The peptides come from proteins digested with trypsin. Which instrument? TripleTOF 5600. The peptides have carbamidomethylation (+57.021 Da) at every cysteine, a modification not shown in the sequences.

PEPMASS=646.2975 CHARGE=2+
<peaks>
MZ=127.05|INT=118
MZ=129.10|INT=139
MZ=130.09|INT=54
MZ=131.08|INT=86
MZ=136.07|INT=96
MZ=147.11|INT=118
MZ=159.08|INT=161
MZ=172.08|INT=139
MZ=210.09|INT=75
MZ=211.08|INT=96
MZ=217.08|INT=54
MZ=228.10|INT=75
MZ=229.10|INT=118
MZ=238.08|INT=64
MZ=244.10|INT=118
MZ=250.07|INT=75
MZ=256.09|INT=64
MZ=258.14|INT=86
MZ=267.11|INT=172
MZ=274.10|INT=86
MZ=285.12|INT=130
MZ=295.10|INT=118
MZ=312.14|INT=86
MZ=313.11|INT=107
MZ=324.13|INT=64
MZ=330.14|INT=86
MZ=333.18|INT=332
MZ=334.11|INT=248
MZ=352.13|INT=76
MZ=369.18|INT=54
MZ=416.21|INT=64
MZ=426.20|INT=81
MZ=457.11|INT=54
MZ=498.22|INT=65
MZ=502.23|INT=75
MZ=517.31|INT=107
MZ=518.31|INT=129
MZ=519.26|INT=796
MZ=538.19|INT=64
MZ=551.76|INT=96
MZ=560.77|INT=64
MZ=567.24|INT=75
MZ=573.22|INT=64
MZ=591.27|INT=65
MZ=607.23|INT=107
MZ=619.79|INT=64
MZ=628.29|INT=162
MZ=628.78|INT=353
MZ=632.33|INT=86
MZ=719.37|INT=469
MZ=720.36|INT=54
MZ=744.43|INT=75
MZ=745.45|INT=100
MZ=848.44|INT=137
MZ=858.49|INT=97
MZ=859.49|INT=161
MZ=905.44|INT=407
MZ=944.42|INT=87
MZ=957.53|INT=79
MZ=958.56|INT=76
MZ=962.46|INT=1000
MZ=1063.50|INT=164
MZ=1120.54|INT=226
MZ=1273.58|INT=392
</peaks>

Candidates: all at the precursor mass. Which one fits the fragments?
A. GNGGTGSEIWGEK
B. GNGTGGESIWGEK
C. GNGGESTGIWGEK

The answer is GNGTGGESIWGEK, option B. Matched b and y ions stand at 9 for A, 13 for B and 8 for C.

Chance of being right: 0.99
Peak identities: y9 962.46, y4 519.26, y6 719.37, y8 905.44, y3 333.18, y11 1120.54, y10 1063.50, y1-H2O 129.10, y1 147.11, b3 229.10, b4-NH3 313.11, y11-H2O++ 551.76, b3-H2O 211.08, y2-H2O 258.14, y5 632.33, b4 330.14, y4-NH3 502.23, y11++ 560.77, b7 573.22, y1-NH3 130.09, internal ES 217.08